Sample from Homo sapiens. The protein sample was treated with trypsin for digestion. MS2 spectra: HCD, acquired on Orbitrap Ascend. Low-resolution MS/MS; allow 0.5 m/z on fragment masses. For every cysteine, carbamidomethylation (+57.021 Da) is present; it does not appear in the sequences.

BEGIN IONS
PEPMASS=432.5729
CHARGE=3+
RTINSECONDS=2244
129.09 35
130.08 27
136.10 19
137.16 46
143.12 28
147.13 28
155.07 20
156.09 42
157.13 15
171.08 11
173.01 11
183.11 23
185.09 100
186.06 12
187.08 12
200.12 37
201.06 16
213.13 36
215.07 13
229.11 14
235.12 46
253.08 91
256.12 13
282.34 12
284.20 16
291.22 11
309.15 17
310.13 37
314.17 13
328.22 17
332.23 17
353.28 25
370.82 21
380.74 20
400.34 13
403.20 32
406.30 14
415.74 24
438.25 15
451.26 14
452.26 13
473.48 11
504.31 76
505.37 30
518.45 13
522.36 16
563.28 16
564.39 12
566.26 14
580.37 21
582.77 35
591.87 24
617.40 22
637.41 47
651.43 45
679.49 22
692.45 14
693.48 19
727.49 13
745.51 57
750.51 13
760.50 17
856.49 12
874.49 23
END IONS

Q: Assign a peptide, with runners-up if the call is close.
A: IGDK[+8.0142]EGALTAFR[+10.0083]
Confidence in the match: confident

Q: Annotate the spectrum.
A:
185.09: y1
332.23: y2
403.20: y3
504.31: y4
617.40: y5
745.51: y7
874.49: y8
563.28: y10++
591.87: y11++
171.08: b2
314.17: y2-H2O
143.12: a2
505.37: y4 iso1

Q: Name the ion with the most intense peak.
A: Peak m/z 185.09 -> y1: the last residue (R), charge 1+.

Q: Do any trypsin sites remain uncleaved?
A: Missed sites: 0.

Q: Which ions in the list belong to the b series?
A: b2.

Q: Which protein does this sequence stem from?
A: 26S proteasome non-ATPase regulatory subunit 6 (PSMD6, Q15008), residues 114 to 125.